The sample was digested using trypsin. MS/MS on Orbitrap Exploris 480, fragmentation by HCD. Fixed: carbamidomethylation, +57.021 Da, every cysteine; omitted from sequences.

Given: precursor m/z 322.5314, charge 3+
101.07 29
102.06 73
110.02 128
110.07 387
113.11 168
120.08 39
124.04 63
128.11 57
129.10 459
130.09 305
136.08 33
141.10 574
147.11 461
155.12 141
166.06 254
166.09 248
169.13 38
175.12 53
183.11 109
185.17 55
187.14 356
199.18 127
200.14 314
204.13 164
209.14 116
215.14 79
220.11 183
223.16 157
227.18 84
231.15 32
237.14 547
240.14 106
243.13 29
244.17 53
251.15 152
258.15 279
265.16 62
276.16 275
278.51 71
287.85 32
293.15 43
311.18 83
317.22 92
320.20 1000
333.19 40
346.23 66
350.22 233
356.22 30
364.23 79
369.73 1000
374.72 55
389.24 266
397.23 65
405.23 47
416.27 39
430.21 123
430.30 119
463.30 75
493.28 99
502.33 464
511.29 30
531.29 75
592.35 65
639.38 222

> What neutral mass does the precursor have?
Result 964.572 Da; calc: (m/z − 1.00728) × 3.

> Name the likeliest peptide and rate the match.
- NIVHIIEK (prob. 90%)
- NLVHLLEK (prob. 5%)
The sequence fits with Ile and with Leu.

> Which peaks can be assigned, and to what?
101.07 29 ?
102.06 73 immonium E
110.02 128 ?
110.07 387 immonium H
113.11 168 ?
120.08 39 ?
124.04 63 ?
128.11 57 ?
129.10 459 y1-18
130.09 305 y1-17
136.08 33 ?
141.10 574 ?
147.11 461 y1
155.12 141 ?
166.06 254 ?
166.09 248 ?
169.13 38 ?
175.12 53 ?
183.11 109 ?
185.17 55 ?
187.14 356 ?
199.18 127 internal-II-28
200.14 314 a2
204.13 164 ?
209.14 116 internal-VH-28
215.14 79 internal-IE-28
220.11 183 ?
223.16 157 internal-HI-28
227.18 84 internal-II
231.15 32 ?
237.14 547 internal-VH
240.14 106 ?
243.13 29 internal-IE
244.17 53 ?
251.15 152 internal-HI
258.15 279 y2-18
265.16 62 ?
276.16 275 y2
278.51 71 ?
287.85 32 ?
293.15 43 ?
311.18 83 ?
317.22 92 ?
320.20 1000 y5^2
333.19 40 ?
346.23 66 ?
350.22 233 internal-IVH
356.22 30 internal-IIE
364.23 79 internal-HII
369.73 1000 y6^2
374.72 55 ?
389.24 266 y3
397.23 65 ?
405.23 47 ?
416.27 39 ?
430.21 123 ?
430.30 119 ?
463.30 75 internal-IVHI
493.28 99 internal-HIIE
502.33 464 y4
511.29 30 ?
531.29 75 ?
592.35 65 ?
639.38 222 y5

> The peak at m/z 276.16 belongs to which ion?
That's y2 at m/z 276.16, in other words the last 2 residues (EK), charge 1+.